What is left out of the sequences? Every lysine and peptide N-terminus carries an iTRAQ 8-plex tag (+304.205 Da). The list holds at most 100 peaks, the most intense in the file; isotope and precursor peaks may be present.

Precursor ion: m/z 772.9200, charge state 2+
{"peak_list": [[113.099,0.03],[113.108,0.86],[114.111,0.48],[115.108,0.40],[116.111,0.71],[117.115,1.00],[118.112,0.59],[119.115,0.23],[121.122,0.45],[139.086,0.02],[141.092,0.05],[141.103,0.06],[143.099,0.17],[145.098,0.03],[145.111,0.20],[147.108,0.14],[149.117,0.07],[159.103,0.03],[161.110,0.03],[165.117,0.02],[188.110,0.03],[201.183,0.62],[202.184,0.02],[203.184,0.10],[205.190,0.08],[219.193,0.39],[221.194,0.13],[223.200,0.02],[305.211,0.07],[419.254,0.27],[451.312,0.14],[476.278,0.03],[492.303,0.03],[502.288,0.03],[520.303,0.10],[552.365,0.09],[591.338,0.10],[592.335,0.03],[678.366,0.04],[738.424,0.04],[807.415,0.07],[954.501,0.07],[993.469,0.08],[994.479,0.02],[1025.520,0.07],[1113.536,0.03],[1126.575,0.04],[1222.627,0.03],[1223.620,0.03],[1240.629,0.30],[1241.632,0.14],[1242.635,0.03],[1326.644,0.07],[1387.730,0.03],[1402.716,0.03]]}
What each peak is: 113.108 = reporter; 114.111 = reporter; 115.108 = reporter; 116.111 = reporter; 117.115 = reporter; 118.112 = reporter; 119.115 = reporter; 121.122 = reporter; 305.211 = tag ion; 419.254 = b1; 451.312 = y1; 492.303 = a2; 502.288 = b2-H2O; 520.303 = b2; 552.365 = y2; 591.338 = b3; 592.335 = b3 13C; 678.366 = b4; 738.424 = y4; 807.415 = b5; 954.501 = y6; 993.469 = b7; 994.479 = b7 13C; 1025.520 = y7; 1126.575 = y8
What it could be:
- NTASEGETK - confident, 99%
Mods: only the fixed ones; Molecular formula: C50[13C]14H109N17[15N]2O24; Precursor error: -3.2 ppm; Bonds covered: 7 of 8; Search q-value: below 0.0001; From protein: Sodium/potassium-transporting ATPase subunit alpha (A0A3Q1FJ71); Species: Acanthochromis polyacanthus; Residues whose order the peaks leave open: G6-E7

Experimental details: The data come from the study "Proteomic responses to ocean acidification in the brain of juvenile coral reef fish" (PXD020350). Sample species: Acanthochromis polyacanthus. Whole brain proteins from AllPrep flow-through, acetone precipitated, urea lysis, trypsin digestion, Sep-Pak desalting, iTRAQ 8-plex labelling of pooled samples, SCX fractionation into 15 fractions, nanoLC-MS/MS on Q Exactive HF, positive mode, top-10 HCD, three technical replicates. Conditions of this sample: material: whole brain; time: juvenile, 5 weeks old; extract: protein, tryptic peptides, SCX fractionated; mixed channels: control and elevated CO2 (short-term, long-term, inter-generational) for sensitive and tolerant parental phenotypes. Protease used: trypsin. Acquisition instrument: Q Exactive HF.